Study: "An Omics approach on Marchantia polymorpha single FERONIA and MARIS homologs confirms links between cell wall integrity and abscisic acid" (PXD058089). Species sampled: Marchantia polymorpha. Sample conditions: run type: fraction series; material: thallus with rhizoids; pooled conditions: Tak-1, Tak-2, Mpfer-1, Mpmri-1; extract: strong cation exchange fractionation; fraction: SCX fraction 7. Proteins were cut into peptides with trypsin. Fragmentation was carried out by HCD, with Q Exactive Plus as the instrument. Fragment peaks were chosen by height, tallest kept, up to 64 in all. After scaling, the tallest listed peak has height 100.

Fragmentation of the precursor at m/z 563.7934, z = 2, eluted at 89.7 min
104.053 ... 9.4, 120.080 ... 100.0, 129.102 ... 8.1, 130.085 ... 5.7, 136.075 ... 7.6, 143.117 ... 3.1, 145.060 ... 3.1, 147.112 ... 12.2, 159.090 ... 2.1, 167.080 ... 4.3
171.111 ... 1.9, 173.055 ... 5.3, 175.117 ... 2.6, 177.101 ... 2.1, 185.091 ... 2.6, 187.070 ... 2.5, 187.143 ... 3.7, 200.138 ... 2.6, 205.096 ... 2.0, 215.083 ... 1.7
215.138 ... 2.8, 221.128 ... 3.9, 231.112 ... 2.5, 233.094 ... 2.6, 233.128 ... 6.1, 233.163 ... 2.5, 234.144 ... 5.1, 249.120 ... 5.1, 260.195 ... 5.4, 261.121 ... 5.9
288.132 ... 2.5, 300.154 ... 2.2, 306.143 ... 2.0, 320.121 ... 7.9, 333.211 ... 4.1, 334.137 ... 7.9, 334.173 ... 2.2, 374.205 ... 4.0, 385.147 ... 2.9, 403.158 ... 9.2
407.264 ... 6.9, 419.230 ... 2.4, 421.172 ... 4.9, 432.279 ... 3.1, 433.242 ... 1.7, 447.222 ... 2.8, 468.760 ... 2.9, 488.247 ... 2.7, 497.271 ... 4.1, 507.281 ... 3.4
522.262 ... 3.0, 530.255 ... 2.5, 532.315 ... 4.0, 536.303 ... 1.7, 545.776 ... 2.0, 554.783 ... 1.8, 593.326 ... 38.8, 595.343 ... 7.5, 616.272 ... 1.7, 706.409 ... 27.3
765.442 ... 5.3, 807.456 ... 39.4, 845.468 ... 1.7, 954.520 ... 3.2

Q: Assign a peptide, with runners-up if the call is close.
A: DGFTLGEFLK
ID confidence: 99%

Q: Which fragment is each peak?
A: {"y1": 147.112, "y2": 260.195, "y3": 407.264, "y4": 536.303, "y5": 593.326, "y6": 706.409, "y7": 807.456, "y8": 954.520, "b2": 173.055, "b3": 320.121, "b4": 421.172, "y1-18": 129.102, "y1-17": 130.085, "y8-18^2+": 468.760, "y9-18^2+": 497.271, "b4-18": 403.158, "a2": 145.060, "precursor-18^2+": 554.783, "LG-28 internal": 143.117, "LG internal": 171.111, "GF-28 internal": 177.101, "GE internal": 187.070, "TL-28 internal": 187.143, "GF internal": 205.096, "TL internal": 215.138, "FT-28 internal": 221.128, "FT-18 internal": 231.112, "FT internal": 249.120, "GFT-18 internal": 288.132, "LGE internal": 300.154, "GFT internal": 306.143, "GEF internal": 334.137, "LGEF internal": 447.222, "immonium F": 120.080}

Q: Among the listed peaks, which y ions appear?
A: y1, y2, y3, y4, y5, y6, y7 and y8.